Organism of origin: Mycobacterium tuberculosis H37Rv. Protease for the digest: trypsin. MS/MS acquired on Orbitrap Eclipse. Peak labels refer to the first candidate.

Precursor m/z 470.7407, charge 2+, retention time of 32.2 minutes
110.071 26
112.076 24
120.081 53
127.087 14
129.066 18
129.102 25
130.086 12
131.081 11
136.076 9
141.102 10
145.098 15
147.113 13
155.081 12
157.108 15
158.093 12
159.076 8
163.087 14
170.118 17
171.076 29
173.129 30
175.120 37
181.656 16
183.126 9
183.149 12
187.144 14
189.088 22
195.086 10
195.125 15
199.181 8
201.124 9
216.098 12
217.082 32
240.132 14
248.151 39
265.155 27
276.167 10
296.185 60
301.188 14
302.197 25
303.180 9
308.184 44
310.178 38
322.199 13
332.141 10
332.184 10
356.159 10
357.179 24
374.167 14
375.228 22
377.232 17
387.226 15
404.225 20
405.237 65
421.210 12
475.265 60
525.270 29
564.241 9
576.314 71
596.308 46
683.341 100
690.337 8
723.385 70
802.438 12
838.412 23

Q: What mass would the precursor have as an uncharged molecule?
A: In daltons, 939.467, from (m/z − 1.00728) × 2.

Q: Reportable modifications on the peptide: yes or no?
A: No.

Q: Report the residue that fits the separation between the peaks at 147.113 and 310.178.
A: Observed difference: 163.065. Matching residue: tyrosine (Y). Residue mass: 163.063.

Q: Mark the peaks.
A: 129.102 y1-H2O | 130.086 y1-NH3 | 136.076 imm(Y) | 147.113 y1 | 310.178 y2 | 421.210 y3-NH3 | 525.270 y4 | 596.308 y5 | 683.341 y6

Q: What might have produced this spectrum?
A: GSLSASQYK (0.99)
Probably co-isolated: TDFTAQTR (2+), giving 175.120 y1 | 217.082 b2 | 276.167 y2 | 404.225 y3 | 475.265 y4 | 576.314 y5 | 723.385 y6 | 838.412 y7